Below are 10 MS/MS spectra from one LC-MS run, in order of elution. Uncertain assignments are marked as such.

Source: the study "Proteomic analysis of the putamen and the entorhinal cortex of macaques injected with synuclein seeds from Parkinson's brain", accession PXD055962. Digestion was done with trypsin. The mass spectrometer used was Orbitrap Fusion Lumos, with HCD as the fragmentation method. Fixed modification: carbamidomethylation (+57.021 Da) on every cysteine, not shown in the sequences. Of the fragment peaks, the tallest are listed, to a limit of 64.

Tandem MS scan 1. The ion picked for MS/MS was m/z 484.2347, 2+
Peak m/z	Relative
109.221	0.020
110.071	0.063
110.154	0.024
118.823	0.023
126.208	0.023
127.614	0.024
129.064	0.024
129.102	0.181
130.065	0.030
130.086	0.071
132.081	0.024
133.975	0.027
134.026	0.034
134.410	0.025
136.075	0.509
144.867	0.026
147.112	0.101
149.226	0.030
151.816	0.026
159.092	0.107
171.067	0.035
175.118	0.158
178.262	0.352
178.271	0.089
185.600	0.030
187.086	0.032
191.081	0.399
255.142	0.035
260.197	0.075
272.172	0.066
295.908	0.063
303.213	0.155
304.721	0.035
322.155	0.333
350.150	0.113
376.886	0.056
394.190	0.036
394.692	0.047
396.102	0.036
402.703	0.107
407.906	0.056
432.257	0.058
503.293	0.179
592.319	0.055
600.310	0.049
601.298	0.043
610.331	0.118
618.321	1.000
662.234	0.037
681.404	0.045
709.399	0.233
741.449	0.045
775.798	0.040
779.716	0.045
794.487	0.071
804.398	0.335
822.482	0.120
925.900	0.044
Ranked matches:
* YWDAEKR, 99%
Peak identities: 175.118 y_1, 303.213 y_2, 432.257 y_3, 503.293 y_4, 618.321 y_5, 804.398 y_6, 402.703 y_6 2+, 350.150 b_2, 600.310 y_5-H2O, 601.298 y_5-NH3, 394.190 y_6-NH3 2+, 322.155 a_2, 136.075 immonium Y, 159.092 immonium W

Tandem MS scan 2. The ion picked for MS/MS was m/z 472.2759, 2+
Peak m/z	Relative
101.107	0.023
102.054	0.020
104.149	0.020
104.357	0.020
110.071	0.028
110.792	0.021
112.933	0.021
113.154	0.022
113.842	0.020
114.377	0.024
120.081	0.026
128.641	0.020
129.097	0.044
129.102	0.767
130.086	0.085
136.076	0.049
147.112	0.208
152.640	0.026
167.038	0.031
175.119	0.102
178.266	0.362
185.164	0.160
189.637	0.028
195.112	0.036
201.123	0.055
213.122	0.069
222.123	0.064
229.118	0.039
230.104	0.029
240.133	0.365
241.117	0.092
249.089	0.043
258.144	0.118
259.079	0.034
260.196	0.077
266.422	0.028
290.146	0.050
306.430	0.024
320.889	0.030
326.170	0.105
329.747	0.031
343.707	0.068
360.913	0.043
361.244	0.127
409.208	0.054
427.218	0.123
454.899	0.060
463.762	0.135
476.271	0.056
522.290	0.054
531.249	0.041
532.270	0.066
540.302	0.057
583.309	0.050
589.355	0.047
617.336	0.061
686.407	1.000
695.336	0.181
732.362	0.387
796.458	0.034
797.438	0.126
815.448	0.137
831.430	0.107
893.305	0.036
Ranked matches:
* KEPLDTLK, 99%
Peak identities: 147.112 y_1, 260.196 y_2, 361.244 y_3, 476.271 y_4, 589.355 y_5, 686.407 y_6, 343.707 y_6 2+, 815.448 y_7, 258.144 b_2, 583.309 b_5, 797.438 b_7, 129.102 y_1-H2O, 130.086 y_1-NH3, 240.133 b_2-H2O, 241.117 b_2-NH3, 101.107 a_1, 463.762 prec-NH3 2+, 201.123 internal LD-CO, 229.118 internal LD, 326.170 internal PLD, 427.218 internal PLDT, 540.302 internal PLDTL, 102.054 immonium E

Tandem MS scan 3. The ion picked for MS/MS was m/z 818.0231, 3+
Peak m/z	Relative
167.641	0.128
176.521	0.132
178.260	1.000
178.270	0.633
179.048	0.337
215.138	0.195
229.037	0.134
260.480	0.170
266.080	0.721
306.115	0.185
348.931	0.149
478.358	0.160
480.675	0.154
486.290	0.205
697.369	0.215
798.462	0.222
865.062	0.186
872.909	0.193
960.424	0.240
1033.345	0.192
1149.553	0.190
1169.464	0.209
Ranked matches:
* TLSQSSESGTLSSGPPGHTM(ox)EVSC, 60%
Peak identities: 179.048 y_1, 266.080 y_2, 215.138 b_2, 1169.464 y_11-H2O, 960.424 b_10-H2O

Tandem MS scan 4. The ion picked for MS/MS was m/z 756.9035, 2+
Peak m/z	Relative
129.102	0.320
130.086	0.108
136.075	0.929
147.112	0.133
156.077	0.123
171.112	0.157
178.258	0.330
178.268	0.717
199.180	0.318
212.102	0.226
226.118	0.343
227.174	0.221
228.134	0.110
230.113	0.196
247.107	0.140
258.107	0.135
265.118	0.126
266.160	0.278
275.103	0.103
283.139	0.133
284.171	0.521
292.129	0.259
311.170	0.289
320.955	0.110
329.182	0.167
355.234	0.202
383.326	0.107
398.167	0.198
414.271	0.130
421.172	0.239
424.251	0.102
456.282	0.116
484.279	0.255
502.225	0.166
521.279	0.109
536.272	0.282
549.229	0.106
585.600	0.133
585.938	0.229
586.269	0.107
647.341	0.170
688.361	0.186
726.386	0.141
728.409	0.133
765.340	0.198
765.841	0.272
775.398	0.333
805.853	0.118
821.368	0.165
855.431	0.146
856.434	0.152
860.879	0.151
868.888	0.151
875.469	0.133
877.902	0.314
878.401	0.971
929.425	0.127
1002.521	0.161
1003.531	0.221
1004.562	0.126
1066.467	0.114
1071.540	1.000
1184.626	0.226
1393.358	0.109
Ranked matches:
* GATVLPANTPGSVGSGK, 90%
Peak identities: 147.112 y_1, 688.361 y_8, 1071.540 y_12, 536.272 y_12 2+, 1184.626 y_13, 230.113 b_3, 329.182 b_4, 129.102 y_1-H2O, 130.086 y_1-NH3, 212.102 b_3-H2O, 311.170 b_4-H2O, 424.251 b_5-H2O

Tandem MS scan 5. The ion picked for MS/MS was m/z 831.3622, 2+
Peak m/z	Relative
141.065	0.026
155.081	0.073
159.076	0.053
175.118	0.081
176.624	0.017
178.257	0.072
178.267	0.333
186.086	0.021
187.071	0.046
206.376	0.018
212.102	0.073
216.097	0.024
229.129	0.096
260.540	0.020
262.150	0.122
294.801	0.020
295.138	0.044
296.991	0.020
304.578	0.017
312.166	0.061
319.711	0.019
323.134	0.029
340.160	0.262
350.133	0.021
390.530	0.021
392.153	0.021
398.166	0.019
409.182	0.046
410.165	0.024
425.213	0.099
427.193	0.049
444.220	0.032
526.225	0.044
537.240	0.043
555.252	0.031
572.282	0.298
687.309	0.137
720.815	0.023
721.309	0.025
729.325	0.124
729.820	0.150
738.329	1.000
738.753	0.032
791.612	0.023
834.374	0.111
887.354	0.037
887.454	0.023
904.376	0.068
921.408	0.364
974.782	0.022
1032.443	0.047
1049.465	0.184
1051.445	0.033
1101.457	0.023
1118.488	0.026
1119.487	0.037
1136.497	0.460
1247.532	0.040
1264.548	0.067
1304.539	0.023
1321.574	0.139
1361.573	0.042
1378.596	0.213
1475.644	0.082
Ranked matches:
* GEPGGQSQSFDFYSR, 99%
Peak identities: 175.118 y_1, 262.150 y_2, 425.213 y_3, 572.282 y_4, 687.309 y_5, 834.374 y_6, 921.408 y_7, 1049.465 y_8, 1136.497 y_9, 1264.548 y_10, 1321.574 y_11, 1378.596 y_12, 1475.644 y_13, 738.329 y_13 2+, 187.071 b_2, 398.166 b_5, 526.225 b_6, 555.252 y_4-NH3, 904.376 y_7-NH3, 1032.443 y_8-NH3, 1118.488 y_9-H2O, 1247.532 y_10-NH3, 1304.539 y_11-NH3, 1361.573 y_12-NH3, 729.325 y_13-H2O 2+, 729.820 y_13-NH3 2+, 323.134 b_4-H2O, 159.076 a_2, 155.081 internal PG, 186.086 internal GQ, 212.102 internal PGG, 216.097 internal QS, 340.160 internal PGGQ, 350.133 internal SFD, 427.193 internal PGGQS

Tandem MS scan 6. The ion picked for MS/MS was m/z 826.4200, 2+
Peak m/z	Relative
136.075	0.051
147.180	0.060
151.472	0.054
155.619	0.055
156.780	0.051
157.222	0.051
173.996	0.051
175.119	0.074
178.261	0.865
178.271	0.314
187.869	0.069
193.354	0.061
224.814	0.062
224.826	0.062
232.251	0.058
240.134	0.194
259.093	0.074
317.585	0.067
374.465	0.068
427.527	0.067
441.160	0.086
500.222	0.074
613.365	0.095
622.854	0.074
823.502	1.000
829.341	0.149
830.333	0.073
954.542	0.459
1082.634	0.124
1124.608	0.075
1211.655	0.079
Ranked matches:
* (pyro)-QAEEEKMPLPELVR, 90%
Peak identities: 175.119 y_1, 613.365 y_5, 823.502 y_7, 954.542 y_8, 1082.634 y_9, 441.160 b_4, 829.341 b_7, 259.093 internal EE

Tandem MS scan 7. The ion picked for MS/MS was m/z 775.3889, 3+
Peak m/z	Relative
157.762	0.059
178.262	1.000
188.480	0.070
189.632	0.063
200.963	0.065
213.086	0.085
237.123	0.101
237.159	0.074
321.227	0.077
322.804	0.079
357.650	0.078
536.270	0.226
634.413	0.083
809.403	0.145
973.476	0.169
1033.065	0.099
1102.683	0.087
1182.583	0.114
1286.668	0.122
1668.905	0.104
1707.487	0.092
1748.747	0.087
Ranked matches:
* LVVDLTDVDPDVAYSSVPYEK, 60%
Peak identities: 536.270 y_4, 809.403 y_7, 1182.583 b_11

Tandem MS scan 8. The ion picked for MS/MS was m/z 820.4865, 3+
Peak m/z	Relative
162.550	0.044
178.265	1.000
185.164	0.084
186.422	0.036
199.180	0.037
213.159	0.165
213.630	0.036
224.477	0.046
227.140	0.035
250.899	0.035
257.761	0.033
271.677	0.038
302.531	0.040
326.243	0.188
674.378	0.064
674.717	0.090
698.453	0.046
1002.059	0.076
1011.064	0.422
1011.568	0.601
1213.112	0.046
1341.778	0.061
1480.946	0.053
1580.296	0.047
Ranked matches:
* VLLLPPDVSALTTQAEIGGIVKPK, 60%
Peak identities: 698.453 y_7, 1341.778 y_13, 1011.064 y_20 2+, 213.159 b_2, 326.243 b_3, 227.140 y_2-NH3, 1002.059 y_20-H2O 2+, 185.164 a_2, 1011.568 y_20 2+ isotope

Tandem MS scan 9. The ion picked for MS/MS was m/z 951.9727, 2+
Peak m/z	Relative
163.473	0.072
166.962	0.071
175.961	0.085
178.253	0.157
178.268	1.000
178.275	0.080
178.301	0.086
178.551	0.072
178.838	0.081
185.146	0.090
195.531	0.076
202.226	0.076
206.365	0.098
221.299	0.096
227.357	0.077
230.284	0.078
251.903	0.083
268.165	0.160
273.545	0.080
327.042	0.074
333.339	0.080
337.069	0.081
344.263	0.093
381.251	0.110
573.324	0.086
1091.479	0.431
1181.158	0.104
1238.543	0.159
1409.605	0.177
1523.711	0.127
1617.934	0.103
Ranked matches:
* LPGLLGNFPGPFEEEMR, 90%
Peak identities: 1091.479 y_9, 1238.543 y_10, 1409.605 y_12, 268.165 b_3, 381.251 b_4

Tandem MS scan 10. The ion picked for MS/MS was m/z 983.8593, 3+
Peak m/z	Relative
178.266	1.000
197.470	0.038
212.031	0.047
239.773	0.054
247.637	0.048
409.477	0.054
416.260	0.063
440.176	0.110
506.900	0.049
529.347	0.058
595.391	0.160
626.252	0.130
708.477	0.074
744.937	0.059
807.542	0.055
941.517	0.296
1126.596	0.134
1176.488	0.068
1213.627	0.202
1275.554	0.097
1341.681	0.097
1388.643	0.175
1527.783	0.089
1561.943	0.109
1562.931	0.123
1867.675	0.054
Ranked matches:
* (pyro)-QHLGQQGADEEVIPVTQETVVLPLPIR, 60%
Peak identities: 595.391 y_5, 708.477 y_6, 807.542 y_7, 1561.943 y_14, 1176.488 b_11, 1275.554 b_12, 1388.643 b_13